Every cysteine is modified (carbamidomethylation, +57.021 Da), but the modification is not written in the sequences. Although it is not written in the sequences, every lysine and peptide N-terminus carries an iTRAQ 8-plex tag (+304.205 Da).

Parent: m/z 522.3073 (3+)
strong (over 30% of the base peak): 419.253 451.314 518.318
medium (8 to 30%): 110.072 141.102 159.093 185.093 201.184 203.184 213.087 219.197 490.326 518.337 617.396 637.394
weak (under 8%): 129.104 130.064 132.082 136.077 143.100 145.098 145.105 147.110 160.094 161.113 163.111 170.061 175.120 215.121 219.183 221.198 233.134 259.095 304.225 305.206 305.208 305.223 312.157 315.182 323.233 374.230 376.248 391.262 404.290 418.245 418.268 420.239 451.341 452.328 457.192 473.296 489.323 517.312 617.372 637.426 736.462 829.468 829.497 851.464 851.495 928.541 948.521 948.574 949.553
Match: NVVPDVWK (99%)
Modified residues: only the fixed ones
Elemental formula: C59[13C]14H117N17[15N]2O18
Neutral mass: 1563.900 Da
Order not fixed by the main ion series: none
Identified fragments:
m/z 419.253: b1
m/z 518.318: b2
m/z 451.314: y1
m/z 213.087: int PD
m/z 490.326: a2
m/z 159.093: W immonium
m/z 637.394: y2
m/z 617.396: b3
m/z 185.093: int PD-CO
m/z 391.262: a1
m/z 736.462: y3
m/z 160.094: W immonium iso1
m/z 829.468: b5
m/z 851.495: y4
m/z 928.541: b6

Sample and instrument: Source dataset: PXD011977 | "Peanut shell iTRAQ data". The sample material stems from Arachis hypogaea. Experimental condition: run type: fraction series; material: shell; extract: high-pH reversed-phase peptide fraction; itraq channels: mixed treatment conditions. Proteins were digested with trypsin. MS used: TripleTOF 5600.